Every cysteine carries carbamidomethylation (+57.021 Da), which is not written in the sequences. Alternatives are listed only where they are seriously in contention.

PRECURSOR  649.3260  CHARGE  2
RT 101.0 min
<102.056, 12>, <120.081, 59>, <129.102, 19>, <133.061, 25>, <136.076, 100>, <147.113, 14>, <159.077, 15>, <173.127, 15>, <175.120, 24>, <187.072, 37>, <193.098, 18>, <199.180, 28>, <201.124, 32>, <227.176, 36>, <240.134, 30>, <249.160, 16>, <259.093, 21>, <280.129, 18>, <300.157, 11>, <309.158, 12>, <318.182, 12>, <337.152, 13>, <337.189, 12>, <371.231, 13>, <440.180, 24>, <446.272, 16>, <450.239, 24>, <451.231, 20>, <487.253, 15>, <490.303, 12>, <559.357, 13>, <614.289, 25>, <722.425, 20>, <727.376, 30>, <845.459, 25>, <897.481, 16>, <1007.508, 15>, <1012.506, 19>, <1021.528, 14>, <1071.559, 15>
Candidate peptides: {"EGVDGLLYNW(+3.99)K": "90%"}
Mods: oxidation to kynurenine on W10
Molecular formula: C59H88N14O19
Intensity explained: 38%
Cleavages seen: 8 of 10
Residues the ladder does not order: E1-G2, G5-L6
Assigned peaks:
  102.056 a1
  129.102 y1-18
  136.076 imm(Y)
  147.113 y1
  159.077 a2
  187.072 b2
  337.189 y2
  440.180 b5-18
  451.231 y3
  614.289 y4
  727.376 y5
  897.481 y7
  1012.506 y8

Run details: The proteins underwent trypsin digestion. Tandem mass spectra were obtained by HCD.